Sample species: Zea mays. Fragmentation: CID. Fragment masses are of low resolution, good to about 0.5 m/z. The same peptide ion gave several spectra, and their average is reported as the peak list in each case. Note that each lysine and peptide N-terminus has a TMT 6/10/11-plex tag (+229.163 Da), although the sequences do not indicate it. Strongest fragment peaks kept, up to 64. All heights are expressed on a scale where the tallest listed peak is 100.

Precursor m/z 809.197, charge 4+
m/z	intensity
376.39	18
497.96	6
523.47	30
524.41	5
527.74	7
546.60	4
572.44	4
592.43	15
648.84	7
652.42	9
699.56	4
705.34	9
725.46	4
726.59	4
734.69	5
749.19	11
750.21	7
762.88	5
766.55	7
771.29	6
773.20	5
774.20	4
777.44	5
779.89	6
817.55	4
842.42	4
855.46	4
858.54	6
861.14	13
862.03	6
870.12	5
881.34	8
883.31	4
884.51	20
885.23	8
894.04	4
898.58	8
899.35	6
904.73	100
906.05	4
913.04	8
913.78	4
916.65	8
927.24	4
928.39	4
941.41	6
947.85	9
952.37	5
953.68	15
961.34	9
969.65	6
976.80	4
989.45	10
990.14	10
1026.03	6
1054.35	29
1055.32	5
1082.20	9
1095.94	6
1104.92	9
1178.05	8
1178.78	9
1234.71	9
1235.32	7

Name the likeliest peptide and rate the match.
IIGWQNIELISDRPLETM[+15.9949]LNEFK
Posterior probability: 0.99

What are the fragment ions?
{"523.47": "y(2)", "1054.35": "b(16)²⁺", "884.51": "b(13)²⁺", "376.39": "y(1)", "592.43": "b(8)²⁺", "749.19": "b(11)²⁺", "989.45": "b(15)²⁺", "1104.92": "b(17)²⁺", "652.42": "y(3)", "1234.71": "b(19)²⁺", "1178.05": "b(18)²⁺", "913.04": "y(13)²⁺", "766.55": "y(4)", "969.65": "y(14)²⁺", "524.41": "y(2)+i", "699.56": "b(4)"}

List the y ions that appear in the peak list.
y1, y2, y3, y4, y13 and y14.